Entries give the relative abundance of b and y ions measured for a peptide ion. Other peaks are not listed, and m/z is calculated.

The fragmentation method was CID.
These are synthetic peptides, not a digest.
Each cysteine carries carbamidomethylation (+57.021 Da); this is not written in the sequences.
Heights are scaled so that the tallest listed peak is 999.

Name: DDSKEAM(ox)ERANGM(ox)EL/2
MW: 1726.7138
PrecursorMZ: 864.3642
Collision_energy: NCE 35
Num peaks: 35
261.145 10 y2
318.093 12 b3
397.155 1 b7++
408.180 29 y3
446.188 26 b4
465.201 70 y4
468.216 3 y8++
575.231 168 b5
575.246 168 b10++
577.252 2 y10++
579.244 29 y5
632.267 54 b11++
641.774 9 y11++
646.268 99 b6
650.281 47 y6
660.778 26 b12++
705.821 78 y12++
734.296 65 b13++
749.337 999 y13++
793.303 84 b7
798.817 431 b14++
806.383 432 y7
806.851 432 y14++
922.346 68 b8
935.425 110 y8
1078.447 98 b9
1082.460 101 y9
1149.484 172 b10
1153.498 238 y10
1263.527 100 b11
1282.540 187 y11
1320.548 32 b12
1410.635 5 y12
1467.584 6 b13
1497.667 1 y13

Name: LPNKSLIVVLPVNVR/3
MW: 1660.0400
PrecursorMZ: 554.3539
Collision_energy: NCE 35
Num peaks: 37
175.119 2 y1
211.144 2 b2
227.145 3 b4++
244.153 1 y4++
274.187 2 y2
292.679 138 y5++
325.187 2 b3
327.203 1 b6++
349.221 62 y6++
383.745 16 b7++
388.230 19 y3
398.756 15 y7++
433.279 91 b8++
448.290 28 y8++
453.282 20 b4
482.813 421 b9++
487.299 26 y4
504.832 3 y9++
584.352 999 y5
587.882 8 b11++
604.890 1 y11++
637.416 7 b12++
653.398 19 b6
668.937 1 y12++
694.437 5 b13++
697.436 153 y6
725.959 4 y13++
743.971 4 b14++
766.482 45 b7
774.485 5 y14++
796.504 73 y7
865.551 65 b8
895.572 10 y8
964.619 109 b9
1008.656 1 y9
1077.703 36 b10
1174.756 1 b11

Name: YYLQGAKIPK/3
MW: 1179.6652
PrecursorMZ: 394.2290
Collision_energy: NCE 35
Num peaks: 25
122.586 1 y2++
147.113 48 y1
179.128 2 y3++
243.176 30 y4++
244.166 38 y2
278.694 9 y5++
307.205 50 y6++
327.134 155 b2
357.250 101 y3
371.235 90 y7++
427.777 999 y8++
440.218 15 b3
469.261 12 b8++
509.308 694 y9++
517.787 14 b9++
556.382 5 y5
568.277 6 b4
613.403 76 y6
625.298 6 b5
696.335 1 b6
741.462 8 y7
824.430 1 b7
854.546 1 y8
937.514 3 b8
1034.567 1 b9

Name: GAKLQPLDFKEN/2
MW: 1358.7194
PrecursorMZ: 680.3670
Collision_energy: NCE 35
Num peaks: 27
257.161 31 b3
262.103 13 y2
298.182 1 b6++
370.245 193 b4
383.193 1 y6++
390.198 52 y3
412.237 1 b8++
431.719 2 y7++
495.748 3 y8++
498.303 408 b5
537.267 332 y4
549.819 35 b10++
552.290 4 y9++
595.356 13 b6
614.340 215 b11++
616.338 95 y10++
652.294 102 y5
708.440 81 b7
765.378 21 y6
823.467 442 b8
862.430 999 y7
970.536 97 b9
990.489 63 y8
1098.631 113 b10
1103.573 134 y9
1227.673 4 b11
1231.668 2 y10

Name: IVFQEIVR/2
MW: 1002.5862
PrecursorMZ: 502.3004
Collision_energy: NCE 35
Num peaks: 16
175.119 40 y1
213.160 251 b2
274.187 60 y2
322.690 2 y5++
360.228 40 b3
387.271 164 y3
396.224 298 y6++
445.758 21 y7++
488.287 27 b4
516.314 97 y4
617.329 32 b5
644.373 116 y5
730.413 48 b6
791.441 999 y6
829.482 58 b7
890.509 33 y7

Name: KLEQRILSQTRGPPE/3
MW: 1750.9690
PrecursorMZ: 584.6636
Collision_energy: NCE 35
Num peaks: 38
242.186 8 b2
245.113 21 y2
250.147 1 b4++
278.148 1 y5++
328.198 7 b5++
342.166 20 y3
371.229 37 b3
384.740 13 b6++
392.701 1 y7++
399.187 11 y4
436.217 6 y8++
441.282 23 b7++
484.798 13 b8++
492.759 5 y9++
499.287 2 b4
548.827 8 b9++
549.301 7 y10++
555.289 22 y5
599.351 2 b10++
627.352 17 y11++
655.389 6 b5
656.336 35 y6
677.402 35 b11++
691.381 141 y12++
705.912 43 b12++
754.439 24 b13++
755.902 354 y13++
768.473 4 b6
784.395 19 y7
802.965 38 b14++
812.444 999 y14++
871.427 69 y8
881.557 6 b7
968.589 3 b8
984.511 14 y9
1096.647 1 b9
1097.595 5 y10
1197.695 1 b10

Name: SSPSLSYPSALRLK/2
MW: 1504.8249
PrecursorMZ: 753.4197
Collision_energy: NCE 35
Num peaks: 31
260.197 5 y2
272.124 2 b3
359.156 7 b4
392.756 10 y7++
416.298 24 y3
472.240 16 b5
474.287 8 y8++
517.803 11 y9++
529.382 27 y4
559.272 14 b6
574.345 33 y10++
600.419 16 y5
617.861 11 y11++
623.825 1 b12++
666.388 999 y12++
680.367 15 b13++
687.451 43 y6
709.904 45 y13++
722.336 49 b7
784.504 621 y7
819.388 9 b8
906.420 10 b9
947.567 176 y8
977.457 4 b10
1034.599 285 y9
1090.542 5 b11
1147.683 35 y10
1234.715 26 y11
1246.643 24 b12
1331.768 19 y12
1359.727 26 b13

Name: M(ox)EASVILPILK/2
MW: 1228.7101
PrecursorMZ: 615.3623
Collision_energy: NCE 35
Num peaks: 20
260.197 55 y2
292.213 1 y5++
348.122 502 b3
348.755 502 y6++
373.281 9 y3
398.289 2 y7++
435.154 142 b4
470.334 711 y4
477.323 2 y9++
534.223 128 b5
647.307 140 b6
696.502 999 y6
760.391 167 b7
795.570 401 y7
857.444 8 b8
882.602 845 y8
953.639 497 y9
970.528 32 b9
1082.682 26 y10
1083.612 61 b10

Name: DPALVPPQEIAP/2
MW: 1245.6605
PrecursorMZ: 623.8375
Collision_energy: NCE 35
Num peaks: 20
187.108 70 y2
213.087 292 b2
284.124 141 b3
300.192 140 y3
397.208 302 b4
429.234 181 y4
496.277 999 b5
557.293 860 y5
593.329 601 b6
654.346 381 y6
690.382 89 b7
751.398 869 y7
818.441 276 b8
850.467 381 y8
947.483 26 b9
963.551 68 y9
1034.588 824 y10
1060.567 71 b10
1131.604 321 b11
1131.641 321 y11

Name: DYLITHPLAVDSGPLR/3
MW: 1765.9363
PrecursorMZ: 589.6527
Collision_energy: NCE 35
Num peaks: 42
175.119 6 y1
193.132 4 y3++
265.158 6 y5++
279.098 187 b2
288.203 6 y2
322.672 12 y6++
372.190 26 b6++
372.206 26 y7++
385.256 54 y3
392.182 184 b3
407.725 14 y8++
442.277 84 y4
464.267 5 y9++
477.258 21 b8++
505.266 111 b4
512.777 67 b9++
512.793 67 y10++
529.309 105 y5
562.311 79 b10++
581.322 48 y11++
606.313 10 b5
619.824 52 b11++
631.846 269 y12++
644.336 130 y6
663.340 96 b12++
688.388 421 y13++
691.851 22 b13++
740.378 14 b14++
743.372 44 b6
743.405 44 y7
744.930 999 y14++
796.920 17 b15++
814.442 14 y8
840.425 3 b7
927.526 2 y9
953.509 12 b8
1024.546 69 b9
1024.579 69 y10
1123.615 14 b10
1238.642 3 b11
1262.685 1 y12
1382.695 1 b13